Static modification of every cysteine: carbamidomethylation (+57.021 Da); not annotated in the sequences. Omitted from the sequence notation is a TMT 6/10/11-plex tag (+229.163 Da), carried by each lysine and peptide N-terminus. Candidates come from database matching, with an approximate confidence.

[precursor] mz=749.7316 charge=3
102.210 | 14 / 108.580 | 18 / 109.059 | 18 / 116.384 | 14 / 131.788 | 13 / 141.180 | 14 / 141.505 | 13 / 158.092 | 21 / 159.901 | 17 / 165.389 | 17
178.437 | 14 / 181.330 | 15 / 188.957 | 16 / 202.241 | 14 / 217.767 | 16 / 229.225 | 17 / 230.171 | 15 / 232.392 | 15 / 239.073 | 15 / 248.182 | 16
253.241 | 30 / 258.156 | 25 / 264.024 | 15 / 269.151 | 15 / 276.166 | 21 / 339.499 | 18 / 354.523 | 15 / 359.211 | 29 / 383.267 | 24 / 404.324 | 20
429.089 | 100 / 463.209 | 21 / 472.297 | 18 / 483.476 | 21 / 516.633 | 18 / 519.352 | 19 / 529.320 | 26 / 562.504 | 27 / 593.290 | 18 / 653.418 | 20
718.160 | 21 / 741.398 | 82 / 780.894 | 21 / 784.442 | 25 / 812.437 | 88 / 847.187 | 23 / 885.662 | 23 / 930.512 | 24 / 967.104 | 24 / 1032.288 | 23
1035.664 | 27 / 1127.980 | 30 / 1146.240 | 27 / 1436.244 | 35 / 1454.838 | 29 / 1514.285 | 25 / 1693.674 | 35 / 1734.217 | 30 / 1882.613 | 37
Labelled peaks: 158.09 -> y1-NH3 | 230.17 -> whole tag | 258.16 -> y2-H2O | 276.17 -> y2 | 359.21 -> b1 | 472.30 -> b2 | 529.32 -> b3 | 593.29 -> y5 | 741.40 -> b5 | 784.44 -> a6 | 812.44 -> b6
ID: EIGPDAVQVGIAQFTTDTR - 90%
PTMs: only the fixed ones
Molecular formula: C95[13C]4H160N25[15N]O33
Theoretical neutral mass: 2246.1746 Da
Intensity explained: 25%
Cleavages seen: 7 of 18
Residues the ladder does not order: P4-D5, V7-F14, T15-D17, T18-R19

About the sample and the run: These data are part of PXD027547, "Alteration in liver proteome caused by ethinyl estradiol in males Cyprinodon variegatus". The sample derives from Cyprinodon variegatus. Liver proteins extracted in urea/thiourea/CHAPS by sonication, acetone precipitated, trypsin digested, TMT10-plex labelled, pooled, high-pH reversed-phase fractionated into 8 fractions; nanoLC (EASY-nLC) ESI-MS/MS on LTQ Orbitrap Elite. The digesting enzyme was trypsin. Acquisition instrument: LTQ Orbitrap Elite.